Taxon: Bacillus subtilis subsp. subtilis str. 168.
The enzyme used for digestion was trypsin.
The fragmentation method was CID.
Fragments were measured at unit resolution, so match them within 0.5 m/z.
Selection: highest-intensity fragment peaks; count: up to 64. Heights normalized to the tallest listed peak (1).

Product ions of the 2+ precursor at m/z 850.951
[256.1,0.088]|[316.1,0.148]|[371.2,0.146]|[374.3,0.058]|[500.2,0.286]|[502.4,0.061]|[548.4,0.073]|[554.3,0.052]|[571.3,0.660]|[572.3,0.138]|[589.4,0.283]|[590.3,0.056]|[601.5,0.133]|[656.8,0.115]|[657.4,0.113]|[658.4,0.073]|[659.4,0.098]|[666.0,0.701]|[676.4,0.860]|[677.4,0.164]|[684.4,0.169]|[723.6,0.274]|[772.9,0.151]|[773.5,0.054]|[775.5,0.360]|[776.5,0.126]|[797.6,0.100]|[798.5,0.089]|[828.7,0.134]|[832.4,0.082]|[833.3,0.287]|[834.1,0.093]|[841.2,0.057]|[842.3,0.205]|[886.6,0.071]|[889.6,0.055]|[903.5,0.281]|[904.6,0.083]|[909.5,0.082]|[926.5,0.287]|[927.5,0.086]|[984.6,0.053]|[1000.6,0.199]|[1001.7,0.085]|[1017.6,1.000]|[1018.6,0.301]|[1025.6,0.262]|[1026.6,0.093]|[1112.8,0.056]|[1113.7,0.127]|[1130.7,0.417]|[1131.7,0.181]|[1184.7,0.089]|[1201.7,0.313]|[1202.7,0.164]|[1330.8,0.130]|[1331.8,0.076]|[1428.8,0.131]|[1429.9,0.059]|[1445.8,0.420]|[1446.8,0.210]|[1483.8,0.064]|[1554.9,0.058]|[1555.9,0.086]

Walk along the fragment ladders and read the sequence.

Neutral mass 1699.887 Da (precursor m/z 850.951, 2+).

Starting from water plus a proton (19.018), the y series reads from the C-terminus:
y? 374.3: +355.3 = an open gap
y? 502.4: +128.1 = K/Q
y? 589.4: +87.0 = S
y? 676.4: +87.0 = S
y? 775.5: +99.1 = V
y? 903.5: +128.0 = K/Q
y? 1017.6: +114.1 = N
y? 1130.7: +113.1 = L/I
y? 1201.7: +71.0 = A
y? 1330.8: +129.1 = E
y? 1445.8: +115.0 = D
Last y -> MH+ (whole peptide): 255.1 = a mass that would fit R + V

b ions in order from the N-terminus, measured from a proton (1.007):
b2 256.1: +255.1 = a mass that would fit R + V
b3 371.2: +115.1 = D
b4 500.2: +129.0 = E
b5 571.3: +71.1 = A
b6 684.4: +113.1 = L/I
b8 926.5: +242.1 = a mass that would fit E + L/I, or K/Q + N
b9 1025.6: +99.1 = V
b? 1483.8: +458.2 = an open gap
b? 1554.9: +71.1 = A
Between the last b ion and the whole peptide (MH+ - H2O): 128.0 = K/Q

The complement of y 374.3 lies 156.2 from b 1483.8: R

Partial sequence: [gap 255.1]DEALN(K/Q)VSS(K/Q)RA(K/Q). Each L may be isoleucine.

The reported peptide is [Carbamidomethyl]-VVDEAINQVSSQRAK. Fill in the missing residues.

Gap 255.1 -> [Carbamidomethyl]-VV (255.158)
Peptide mass: 1699.885 Da (calculated).

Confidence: 90%
Explained peaks: 256.1 -> b2, 371.2 -> b3, 374.3 -> y3, 500.2 -> b4, 502.4 -> y4, 554.3 -> b5-NH3, 571.3 -> b5, 589.4 -> y5, 590.3 -> y5 13C, 601.5 -> y11^2, 659.4 -> y6-NH3, 666.0 -> y12^2, 676.4 -> y6, 677.4 -> y6 13C, 684.4 -> b6, 723.6 -> y13^2, 772.9 -> y14^2, 775.5 -> y7, 776.5 -> y7 13C, 842.3 -> p-H2O^2, 886.6 -> y8-NH3, 903.5 -> y8, 904.6 -> y8 13C, 909.5 -> b8-NH3, 926.5 -> b8, 927.5 -> b8 13C, 1000.6 -> y9-NH3, 1001.7 -> y9-NH3 13C, 1017.6 -> y9, 1018.6 -> y9 13C, 1025.6 -> b9, 1026.6 -> b9 13C, 1113.7 -> y10-NH3, 1130.7 -> y10, 1131.7 -> y10 13C, 1184.7 -> y11-NH3, 1201.7 -> y11, 1202.7 -> y11 13C, 1330.8 -> y12, 1331.8 -> y12 13C, 1428.8 -> y13-NH3, 1429.9 -> y13-NH3 13C, 1445.8 -> y13, 1446.8 -> y13 13C, 1483.8 -> b13, 1554.9 -> b14